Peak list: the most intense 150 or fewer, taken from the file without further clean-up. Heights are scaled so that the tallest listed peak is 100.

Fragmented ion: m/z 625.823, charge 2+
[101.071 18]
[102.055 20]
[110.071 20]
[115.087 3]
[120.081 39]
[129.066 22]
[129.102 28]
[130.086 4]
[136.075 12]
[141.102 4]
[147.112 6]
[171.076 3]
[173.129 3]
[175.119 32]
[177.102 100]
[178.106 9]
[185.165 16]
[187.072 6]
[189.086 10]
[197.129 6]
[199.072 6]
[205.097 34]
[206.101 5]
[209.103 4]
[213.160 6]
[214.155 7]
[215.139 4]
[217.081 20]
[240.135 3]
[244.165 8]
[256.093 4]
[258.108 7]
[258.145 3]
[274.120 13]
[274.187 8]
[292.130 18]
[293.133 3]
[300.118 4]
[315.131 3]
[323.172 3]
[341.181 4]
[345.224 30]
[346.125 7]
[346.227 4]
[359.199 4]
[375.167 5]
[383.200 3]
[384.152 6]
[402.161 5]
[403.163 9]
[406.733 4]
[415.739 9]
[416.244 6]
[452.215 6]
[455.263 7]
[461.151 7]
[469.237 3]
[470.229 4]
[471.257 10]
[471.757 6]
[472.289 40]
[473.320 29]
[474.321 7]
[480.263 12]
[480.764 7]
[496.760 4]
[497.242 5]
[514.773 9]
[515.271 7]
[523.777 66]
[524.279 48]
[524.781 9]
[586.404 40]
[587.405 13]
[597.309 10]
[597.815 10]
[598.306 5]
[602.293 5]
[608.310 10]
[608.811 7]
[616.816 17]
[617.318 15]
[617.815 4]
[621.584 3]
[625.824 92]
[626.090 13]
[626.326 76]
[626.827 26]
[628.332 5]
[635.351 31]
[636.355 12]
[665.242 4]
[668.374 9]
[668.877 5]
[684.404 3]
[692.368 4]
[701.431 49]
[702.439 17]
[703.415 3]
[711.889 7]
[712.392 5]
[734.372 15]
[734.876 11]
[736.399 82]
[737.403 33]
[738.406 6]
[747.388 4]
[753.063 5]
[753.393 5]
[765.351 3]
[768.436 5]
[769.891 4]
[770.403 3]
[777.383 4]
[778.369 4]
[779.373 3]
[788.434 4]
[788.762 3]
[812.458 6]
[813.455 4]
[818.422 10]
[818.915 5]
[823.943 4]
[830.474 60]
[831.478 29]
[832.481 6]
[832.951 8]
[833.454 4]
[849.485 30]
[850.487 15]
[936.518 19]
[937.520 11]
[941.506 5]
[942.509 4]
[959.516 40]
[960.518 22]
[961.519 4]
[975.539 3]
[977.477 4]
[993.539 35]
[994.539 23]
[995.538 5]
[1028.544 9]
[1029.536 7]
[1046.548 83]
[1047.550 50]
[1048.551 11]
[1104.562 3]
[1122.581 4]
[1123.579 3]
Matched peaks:
175.119: y1 +R
274.187: y2 +V
345.224: y3 +A
473.320: y4 +K
586.404: y5 +L
701.431: y6 +D
830.474: y7 +E
415.739: y7(2+)
959.516: y8 +E
480.263: y8(2+)
1046.548: y9 +S
523.777: y9(2+)
597.309: y10(2+) +F
205.097: b2 +GF
292.130: b3 +S
665.242: b6 +EED
684.404: y6-NH3
812.458: y7-H2O
406.733: y7-H2O(2+)
941.506: y8-H2O
471.257: y8-H2O(2+)
1028.544: y9-H2O
514.773: y9-H2O(2+)
274.120: b3-H2O
403.163: b4-H2O
177.102: a2
616.816: parent-H2O(2+)
625.824: parent(2+)
189.086: int(SE-CO)
199.072: int(SE-H2O)
217.081: int(SE)
346.125: int(SEE)
461.151: int(SEED)
102.055: E immonium
120.081: F immonium
178.106: a2 iso1
206.101: b2 iso1
293.133: b3 iso1
346.227: y3 iso1
416.244: y7(2+) iso1
471.757: y8-H2O(2+) iso1
474.321: y4 iso1
480.764: y8(2+) iso1
515.271: y9-H2O(2+) iso1
524.279: y9(2+) iso1
524.781: y9(2+) iso2
587.405: y5 iso1
597.815: y10(2+) iso1
617.318: parent-H2O(2+) iso1
617.815: parent-H2O(2+) iso2
626.326: parent(2+) iso1
626.827: parent(2+) iso2
702.439: y6 iso1
813.455: y7-H2O iso1
831.478: y7 iso1
832.481: y7 iso2
942.509: y8-H2O iso1
960.518: y8 iso1
961.519: y8 iso2
1047.550: y9 iso1
1048.551: y9 iso2
Plausible peptides: {"GFSEEDLKAVR": "confident"}
Monoisotopic mass: 1249.6303 Da; Explained intensity: 62%; Backbone bonds with an ion: 10 of 10; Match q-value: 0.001; Species: Akkermansia muciniphila; Neutral mass: 1249.631 Da; Residues the ladder does not order: none

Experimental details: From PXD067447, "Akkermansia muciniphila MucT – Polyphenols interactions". The sample was prepared from Akkermansia muciniphila ATCC BAA-835. The sample: strain: MucT (ATCC BAA-835); material: cells; medium: basal medium; treatment: vehicle control; time: 12 h. Digestion protease: trypsin. Tandem mass spectra were obtained on Orbitrap Exploris 480 by means of HCD fragmentation.